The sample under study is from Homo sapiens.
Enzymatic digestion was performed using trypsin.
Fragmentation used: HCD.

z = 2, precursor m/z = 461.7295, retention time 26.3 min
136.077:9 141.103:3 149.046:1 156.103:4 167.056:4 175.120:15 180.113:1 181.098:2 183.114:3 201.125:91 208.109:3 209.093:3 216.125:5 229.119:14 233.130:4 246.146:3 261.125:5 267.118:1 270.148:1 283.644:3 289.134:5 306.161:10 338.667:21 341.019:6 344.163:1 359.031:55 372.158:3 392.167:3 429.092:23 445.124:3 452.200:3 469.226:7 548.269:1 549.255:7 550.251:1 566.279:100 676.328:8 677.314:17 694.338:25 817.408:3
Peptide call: DIQPYMR [confident]
Elemental formula: C40H63N11O12S
Error: +7.2 ppm
Explained intensity: 67%
Measured neutral mass: 921.444 Da
Residues the ladder does not order: D1-I2
Fragment ions:
* 566.279 = y4
* 201.125 = a2
* 694.338 = y5
* 677.314 = y5-NH3
* 175.120 = y1
* 229.119 = b2
* 306.161 = y2
* 136.077 = Y immonium
* 549.255 = y4-NH3
* 469.226 = y3
* 289.134 = y2-NH3
* 261.125 = internal PY
* 233.130 = internal PY-CO
* 283.644 = y4 2+
* 452.200 = y3-NH3
* 392.167 = internal PYM
* 548.269 = y4-H2O